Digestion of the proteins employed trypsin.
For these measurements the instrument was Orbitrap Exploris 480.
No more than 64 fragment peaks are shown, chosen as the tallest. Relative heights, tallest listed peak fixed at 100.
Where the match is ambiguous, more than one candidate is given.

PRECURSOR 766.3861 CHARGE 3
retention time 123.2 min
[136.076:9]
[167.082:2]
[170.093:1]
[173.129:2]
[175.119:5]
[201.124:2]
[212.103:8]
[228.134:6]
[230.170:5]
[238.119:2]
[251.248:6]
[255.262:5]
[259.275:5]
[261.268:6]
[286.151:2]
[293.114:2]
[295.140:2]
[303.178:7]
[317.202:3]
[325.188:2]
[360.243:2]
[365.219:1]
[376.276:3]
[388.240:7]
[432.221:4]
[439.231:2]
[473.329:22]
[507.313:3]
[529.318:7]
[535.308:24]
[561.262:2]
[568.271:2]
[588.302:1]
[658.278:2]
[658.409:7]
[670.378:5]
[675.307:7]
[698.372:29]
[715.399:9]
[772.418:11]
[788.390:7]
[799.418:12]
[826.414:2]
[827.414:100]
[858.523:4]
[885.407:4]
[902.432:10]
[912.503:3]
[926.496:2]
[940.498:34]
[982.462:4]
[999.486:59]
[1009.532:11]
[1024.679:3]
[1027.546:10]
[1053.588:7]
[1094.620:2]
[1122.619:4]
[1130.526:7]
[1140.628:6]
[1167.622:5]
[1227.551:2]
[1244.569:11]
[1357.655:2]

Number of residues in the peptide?
Length: 17 residues.

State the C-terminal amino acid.
Residue: arginine (R).

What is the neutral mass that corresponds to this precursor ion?
The value is 2296.136 Da, the product of (m/z − 1.00728) and 3.

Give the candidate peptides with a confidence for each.
* [TMT6plex]-SAFYEILNMPNLNEEQR | confident

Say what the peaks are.
136.076 [imm. Y], 175.119 [y(1)], 212.103 [int PN], 228.134 [int LN], 230.170 [intact tag], 286.151 [y(2)-NH3], 293.114 [int YE], 303.178 [y(2)], 317.202 [b(1)], 325.188 [int PNL], 360.243 [a(2)], 388.240 [b(2)], 432.221 [y(3)], 439.231 [int PNLN], 507.313 [a(3)], 535.308 [b(3)], 561.262 [y(4)], 568.271 [int PNLNE], 658.278 [y(5)-NH3], 670.378 [a(4)], 675.307 [y(5)], 698.372 [b(4)], 788.390 [y(6)], 799.418 [a(5)], 827.414 [b(5)], 885.407 [y(7)-NH3], 902.432 [y(7)], 912.503 [a(6)], 940.498 [b(6)], 982.462 [y(8)-NH3], 999.486 [y(8)], 1053.588 [b(7)], 1130.526 [y(9)], 1167.622 [b(8)], 1227.551 [y(10)-NH3], 1244.569 [y(10)], 1357.655 [y(11)]

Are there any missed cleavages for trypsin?
Missed cleavages: none.

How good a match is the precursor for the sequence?
Calculation gives m/z 766.3860, hence an error of +0.2 ppm.

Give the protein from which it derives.
Immunoglobulin G-binding protein A (spa, P38507, Staphylococcus aureus), residues 106 to 122.